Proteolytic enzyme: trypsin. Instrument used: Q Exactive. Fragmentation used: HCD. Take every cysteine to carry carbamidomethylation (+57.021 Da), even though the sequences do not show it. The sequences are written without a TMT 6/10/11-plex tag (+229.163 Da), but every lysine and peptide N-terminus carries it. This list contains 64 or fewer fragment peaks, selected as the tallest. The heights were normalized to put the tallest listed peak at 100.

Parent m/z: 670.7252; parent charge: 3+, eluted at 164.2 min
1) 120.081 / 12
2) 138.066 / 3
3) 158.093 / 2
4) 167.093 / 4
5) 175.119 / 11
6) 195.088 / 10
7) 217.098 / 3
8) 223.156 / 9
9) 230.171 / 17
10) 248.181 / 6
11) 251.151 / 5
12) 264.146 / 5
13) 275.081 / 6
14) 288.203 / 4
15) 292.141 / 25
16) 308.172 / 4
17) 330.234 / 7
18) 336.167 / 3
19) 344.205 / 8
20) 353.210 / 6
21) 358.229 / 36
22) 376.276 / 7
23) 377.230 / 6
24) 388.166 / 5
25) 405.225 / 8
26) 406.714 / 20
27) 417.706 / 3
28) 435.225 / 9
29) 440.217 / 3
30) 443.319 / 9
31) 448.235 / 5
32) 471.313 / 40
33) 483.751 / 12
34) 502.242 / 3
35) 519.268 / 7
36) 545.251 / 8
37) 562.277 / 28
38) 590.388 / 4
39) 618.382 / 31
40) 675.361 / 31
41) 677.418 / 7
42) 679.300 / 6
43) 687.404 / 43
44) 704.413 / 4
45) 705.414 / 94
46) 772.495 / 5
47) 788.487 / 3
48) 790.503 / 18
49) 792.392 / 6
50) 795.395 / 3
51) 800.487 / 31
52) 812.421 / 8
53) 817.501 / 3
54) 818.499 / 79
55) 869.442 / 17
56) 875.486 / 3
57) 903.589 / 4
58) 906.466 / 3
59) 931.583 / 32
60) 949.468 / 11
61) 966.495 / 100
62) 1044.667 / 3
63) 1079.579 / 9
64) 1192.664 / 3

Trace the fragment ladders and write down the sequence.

Precursor m/z 670.7252 at 3+ works out to 2009.154 Da neutral mass.

y series, read from the C-terminus, beginning at water plus a proton (19.018):
y1 175.119: +156.101 = R
y2 288.203: +113.084 = L/I
y3 448.235: +160.032 = C(+57.02)
y4 562.277: +114.042 = N
y5 675.361: +113.084 = L/I
y6 812.421: +137.060 = H
y7 869.442: +57.021 = G
y8 966.495: +97.053 = P
y9 1079.579: +113.084 = L/I
y10 1192.664: +113.085 = L/I
Remainder from the last y ion to MH+: 817.50 = a gap, left open

b ladder, read from the N-terminal end, beginning with a proton (1.007):
b1 358.229: +357.222 = Q with the terminal +229.16
b2 471.313: +113.084 = L/I
b3 618.382: +147.069 = F
b4 705.414: +87.032 = S
b5 818.499: +113.085 = L/I
b6 931.583: +113.084 = L/I
b7 1044.667: +113.084 = L/I

The assignment is QIFSLIIPGHINCIR, and calculation gives its mass as 2009.145 Da. These steps cannot tell L from I.

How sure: confident, 99%
Fragment annotation: y1+ at 175.12; y2+ at 288.20; y3+ at 448.24; y4+ at 562.28; y5+ at 675.36; y6+ at 812.42; y6++ at 406.71; y7+ at 869.44; y7++ at 435.23; y8+ at 966.50; y8++ at 483.75; y9+ at 1079.58; y10+ at 1192.66; b1+ at 358.23; b2+ at 471.31; b3+ at 618.38; b4+ at 705.41; b5+ at 818.50; b6+ at 931.58; b7+ at 1044.67; y1-NH3+ at 158.09; y4-NH3+ at 545.25; y6-NH3+ at 795.40; y8-NH3+ at 949.47; b4-H2O+ at 687.40; b5-H2O+ at 800.49; a1+ at 330.23; a2+ at 443.32; a3+ at 590.39; a4+ at 677.42; a5+ at 790.50; a6+ at 903.59; internal GH-CO at 167.09; internal GH at 195.09; internal HI-CO at 223.16; internal HI at 251.15; internal NC at 275.08; internal PGH at 292.14; internal GHI at 308.17; internal INC at 388.17; internal IPGH at 405.23; internal PGHIN at 519.27; internal PGHINC at 679.30; immonium F at 120.08; cleaved tag at 230.17